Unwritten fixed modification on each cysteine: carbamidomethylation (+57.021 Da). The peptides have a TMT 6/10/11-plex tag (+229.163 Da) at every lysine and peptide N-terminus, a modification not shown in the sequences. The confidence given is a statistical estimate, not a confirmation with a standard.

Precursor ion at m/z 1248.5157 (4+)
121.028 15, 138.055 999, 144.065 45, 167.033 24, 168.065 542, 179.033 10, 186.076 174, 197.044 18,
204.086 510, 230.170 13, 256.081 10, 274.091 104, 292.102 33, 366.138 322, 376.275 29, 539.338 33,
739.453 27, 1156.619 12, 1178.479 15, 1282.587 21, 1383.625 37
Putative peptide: unassigned
Neutral mass: 4990.034 Da

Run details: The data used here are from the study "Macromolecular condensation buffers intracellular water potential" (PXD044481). Biological source: Mus musculus. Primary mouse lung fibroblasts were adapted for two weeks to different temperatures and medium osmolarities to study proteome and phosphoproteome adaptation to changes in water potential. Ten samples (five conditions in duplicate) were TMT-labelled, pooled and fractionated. Conditions of this sample: material: primary lung fibroblasts; tmt channels: control, hypoosmotic, hyperosmotic, low temperature, high temperature (duplicates) mixed in one run. Proteins were subjected to digestion with trypsin. Instrument: Q Exactive (fragmentation by HCD).